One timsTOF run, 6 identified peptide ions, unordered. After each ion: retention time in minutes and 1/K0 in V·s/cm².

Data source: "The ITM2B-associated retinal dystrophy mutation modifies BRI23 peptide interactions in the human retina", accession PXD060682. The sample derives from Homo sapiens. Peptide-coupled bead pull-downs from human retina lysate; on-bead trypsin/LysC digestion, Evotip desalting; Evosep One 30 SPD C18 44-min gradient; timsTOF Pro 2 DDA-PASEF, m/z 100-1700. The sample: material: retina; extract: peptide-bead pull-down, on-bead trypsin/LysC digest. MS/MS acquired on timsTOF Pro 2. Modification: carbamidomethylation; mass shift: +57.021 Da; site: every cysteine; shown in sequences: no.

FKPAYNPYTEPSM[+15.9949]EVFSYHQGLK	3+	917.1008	28.9	1.093
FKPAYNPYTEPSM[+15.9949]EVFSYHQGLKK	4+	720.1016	25.9	0.921
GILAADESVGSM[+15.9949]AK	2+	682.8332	23.5	0.948
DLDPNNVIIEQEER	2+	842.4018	28.2	1.049
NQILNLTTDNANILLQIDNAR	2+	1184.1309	41.8	1.235
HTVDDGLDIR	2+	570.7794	15.0	0.921